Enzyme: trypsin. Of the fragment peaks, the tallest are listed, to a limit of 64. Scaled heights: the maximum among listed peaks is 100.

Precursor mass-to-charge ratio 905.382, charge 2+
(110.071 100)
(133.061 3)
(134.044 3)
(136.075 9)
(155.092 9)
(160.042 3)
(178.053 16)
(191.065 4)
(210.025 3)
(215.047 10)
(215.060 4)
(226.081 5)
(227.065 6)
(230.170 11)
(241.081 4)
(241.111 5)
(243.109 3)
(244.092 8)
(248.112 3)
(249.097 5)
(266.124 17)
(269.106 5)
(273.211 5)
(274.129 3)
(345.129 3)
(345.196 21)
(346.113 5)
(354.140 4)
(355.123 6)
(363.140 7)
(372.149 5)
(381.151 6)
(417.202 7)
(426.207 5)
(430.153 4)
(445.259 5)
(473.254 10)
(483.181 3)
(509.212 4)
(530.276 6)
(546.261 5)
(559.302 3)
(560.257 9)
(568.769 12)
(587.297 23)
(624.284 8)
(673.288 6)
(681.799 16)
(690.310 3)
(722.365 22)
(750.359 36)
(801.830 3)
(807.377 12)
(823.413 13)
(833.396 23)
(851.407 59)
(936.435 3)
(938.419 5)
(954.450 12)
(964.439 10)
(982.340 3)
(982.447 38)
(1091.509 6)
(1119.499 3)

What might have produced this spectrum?
[TMT6plex]-DQGGYTMHQDQEGD
Match probability: 0.99

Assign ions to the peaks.
immonium H: 110.071
y1: 134.044
immonium Y: 136.075
y2: 191.065
cleaved tag: 230.170
int MH-CO: 241.111
int QGG: 243.109
int QD: 244.092
int HQ: 266.124
int MH: 269.106
b1: 345.196
int QDQ: 372.149
int HQD: 381.151
y4-H2O: 430.153
a2: 445.259
b2: 473.254
int HQDQ: 509.212
b3: 530.276
a4: 559.302
b8++: 560.257
b4: 587.297
b9++: 624.284
b10-NH3++: 673.288
b10++: 681.799
a5: 722.365
b5: 750.359
b12-NH3++: 801.830
a6: 823.413
b6-H2O: 833.396
b6: 851.407
a7: 954.450
b7-H2O: 964.439
b7: 982.447
a8: 1091.509
b8: 1119.499

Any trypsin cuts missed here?
No missed sites.

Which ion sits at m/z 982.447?
The signal at m/z 982.447 is annotated b7: the first 7 residues (DQGGYTM), charge 1+.

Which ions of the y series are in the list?
y1 and y2.